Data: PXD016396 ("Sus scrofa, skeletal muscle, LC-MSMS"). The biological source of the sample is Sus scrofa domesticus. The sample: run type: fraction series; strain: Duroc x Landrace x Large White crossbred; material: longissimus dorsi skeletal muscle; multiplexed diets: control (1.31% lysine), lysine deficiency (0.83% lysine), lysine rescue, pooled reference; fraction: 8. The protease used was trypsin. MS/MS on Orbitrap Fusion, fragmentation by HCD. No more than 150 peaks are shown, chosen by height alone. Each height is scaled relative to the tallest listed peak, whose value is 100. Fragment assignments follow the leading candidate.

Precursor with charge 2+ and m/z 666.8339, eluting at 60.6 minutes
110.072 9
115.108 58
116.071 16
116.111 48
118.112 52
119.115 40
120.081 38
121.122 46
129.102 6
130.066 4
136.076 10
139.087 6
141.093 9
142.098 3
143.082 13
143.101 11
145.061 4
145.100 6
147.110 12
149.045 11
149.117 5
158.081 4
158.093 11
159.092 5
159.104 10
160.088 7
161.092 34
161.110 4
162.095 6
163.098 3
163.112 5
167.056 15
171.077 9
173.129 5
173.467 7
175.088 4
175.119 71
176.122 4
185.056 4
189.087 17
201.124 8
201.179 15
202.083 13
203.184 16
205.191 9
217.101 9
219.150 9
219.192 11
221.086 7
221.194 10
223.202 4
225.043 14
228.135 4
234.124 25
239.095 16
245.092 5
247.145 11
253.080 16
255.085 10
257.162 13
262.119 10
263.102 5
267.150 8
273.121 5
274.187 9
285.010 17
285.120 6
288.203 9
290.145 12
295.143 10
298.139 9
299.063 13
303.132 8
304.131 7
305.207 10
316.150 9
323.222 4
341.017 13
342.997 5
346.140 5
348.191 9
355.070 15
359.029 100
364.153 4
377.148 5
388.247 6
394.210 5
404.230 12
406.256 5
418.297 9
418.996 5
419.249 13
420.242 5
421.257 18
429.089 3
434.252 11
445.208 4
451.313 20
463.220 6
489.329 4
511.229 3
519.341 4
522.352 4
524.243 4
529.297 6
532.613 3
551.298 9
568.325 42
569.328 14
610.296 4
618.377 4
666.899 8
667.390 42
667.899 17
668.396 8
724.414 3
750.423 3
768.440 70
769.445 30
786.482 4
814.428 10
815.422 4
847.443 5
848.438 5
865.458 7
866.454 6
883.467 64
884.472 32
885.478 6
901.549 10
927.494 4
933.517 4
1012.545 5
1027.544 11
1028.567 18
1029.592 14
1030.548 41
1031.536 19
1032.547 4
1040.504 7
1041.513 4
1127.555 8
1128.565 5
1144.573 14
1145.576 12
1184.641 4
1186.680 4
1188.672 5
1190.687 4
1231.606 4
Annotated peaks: 175.119 is y1 | 274.187 is y2 | 421.257 is y3 | 568.325 is y4 | 768.440 is y6 | 883.467 is y7 | 1144.573 is y9 | 1231.606 is y10 | 189.087 is b2 | 303.132 is b3 | 158.093 is y1-NH3 | 257.162 is y2-NH3 | 404.230 is y3-NH3 | 551.298 is y4-NH3 | 750.423 is y6-H2O | 865.458 is y7-H2O | 1127.555 is y9-NH3 | 171.077 is b2-H2O | 285.120 is b3-H2O | 161.092 is a2 | 298.139 is internal DTV-H2O | 316.150 is internal DTV | 346.140 is internal FDT-H2O | 348.191 is internal TVF | 364.153 is internal FDT | 377.148 is internal NFD | 394.210 is internal VFF | 463.220 is internal FDTV | 115.108 is tag reporter | 116.111 is tag reporter | 118.112 is tag reporter | 119.115 is tag reporter | 121.122 is tag reporter | 162.095 is a2 iso1 | 176.122 is y1 iso1 | 569.328 is y4 iso1 | 769.445 is y6 iso1 | 866.454 is y7-H2O iso1 | 884.472 is y7 iso1 | 885.478 is y7 iso2 | 1128.565 is y9-NH3 iso1 | 1145.576 is y9 iso1
Possible sequences:
1) TSNFDTVFFVR | 99%
Modifications: none; Precursor error: +1.7 ppm; Explained intensity: 44%; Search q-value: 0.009; Precursor neutral mass: 1331.653 Da; Order taken from the database: T6-V7